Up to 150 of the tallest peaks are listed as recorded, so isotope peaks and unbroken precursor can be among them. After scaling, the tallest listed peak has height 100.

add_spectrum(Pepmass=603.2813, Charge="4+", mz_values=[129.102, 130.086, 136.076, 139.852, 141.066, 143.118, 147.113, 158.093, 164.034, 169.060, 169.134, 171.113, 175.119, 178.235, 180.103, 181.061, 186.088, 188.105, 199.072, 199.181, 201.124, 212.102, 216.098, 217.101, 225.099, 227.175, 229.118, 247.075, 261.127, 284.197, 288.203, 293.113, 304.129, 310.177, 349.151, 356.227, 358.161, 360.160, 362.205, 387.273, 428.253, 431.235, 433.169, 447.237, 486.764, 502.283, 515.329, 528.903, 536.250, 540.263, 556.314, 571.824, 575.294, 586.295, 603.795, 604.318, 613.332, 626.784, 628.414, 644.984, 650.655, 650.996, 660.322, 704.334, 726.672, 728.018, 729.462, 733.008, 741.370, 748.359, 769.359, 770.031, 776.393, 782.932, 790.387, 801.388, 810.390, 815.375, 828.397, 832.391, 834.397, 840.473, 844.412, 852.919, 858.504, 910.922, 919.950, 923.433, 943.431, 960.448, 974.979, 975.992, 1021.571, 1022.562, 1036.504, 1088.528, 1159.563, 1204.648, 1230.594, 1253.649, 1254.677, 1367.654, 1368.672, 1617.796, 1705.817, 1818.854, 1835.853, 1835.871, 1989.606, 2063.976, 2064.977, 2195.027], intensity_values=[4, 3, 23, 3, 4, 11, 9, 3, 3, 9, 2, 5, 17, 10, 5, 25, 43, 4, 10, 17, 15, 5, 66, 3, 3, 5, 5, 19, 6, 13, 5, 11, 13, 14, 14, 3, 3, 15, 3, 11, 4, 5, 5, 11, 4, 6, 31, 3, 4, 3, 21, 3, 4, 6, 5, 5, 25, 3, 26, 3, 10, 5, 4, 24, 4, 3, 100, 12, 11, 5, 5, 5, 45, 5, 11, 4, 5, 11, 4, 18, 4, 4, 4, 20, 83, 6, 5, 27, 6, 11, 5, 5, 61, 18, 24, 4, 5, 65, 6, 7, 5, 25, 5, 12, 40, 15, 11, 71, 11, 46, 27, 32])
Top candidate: SQMDIMSHLHAAQQQEQHYK (99%)
Mods: none
Molecular formula: C101H156N32O33S2
Calculated monoisotopic mass: 2409.0954 Da
Error: +0.3 ppm
Intensity explained: 33%
Measured neutral mass: 2409.096 Da
Stretches of unproven order: S1-Q2, H8-L9
Marked peaks: 129.102 y1-H2O, 130.086 y1-NH3, 136.076 Imm-Y, 147.113 y1, 188.105 a2, 199.072 b2-NH3, 216.098 b2, 217.101 b2+i, 310.177 y2, 360.160 int. MDI, 447.237 y3, 536.250 y8-NH3^2, 575.294 y4, 704.334 y5, 815.375 y6-NH3, 832.391 y6, 844.412 y14-NH3^2, 852.919 y14^2, 943.431 y7-NH3, 960.448 y7, 974.979 y16^2, 1088.528 y8, 1159.563 y9, 1230.594 y10, 1367.654 y11, 1617.796 y13, 1818.854 y15-NH3, 1835.853 b16, 1835.871 y15, 2063.976 y17, 2064.977 y17+i, 2195.027 y18

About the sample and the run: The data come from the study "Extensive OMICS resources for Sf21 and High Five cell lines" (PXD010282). Species listed for the study: Spodoptera frugiperda and Trichoplusia ni. Experimental condition: strain: High Five; material: cells; extract: tryptic peptides, high pH reversed-phase prefractionated; method: MaxQuant Andromeda peak list, HCD FTMS. Protease used: trypsin. The peak lists were processed by MaxQuant, which moves fragments of known charge to their 1+ m/z.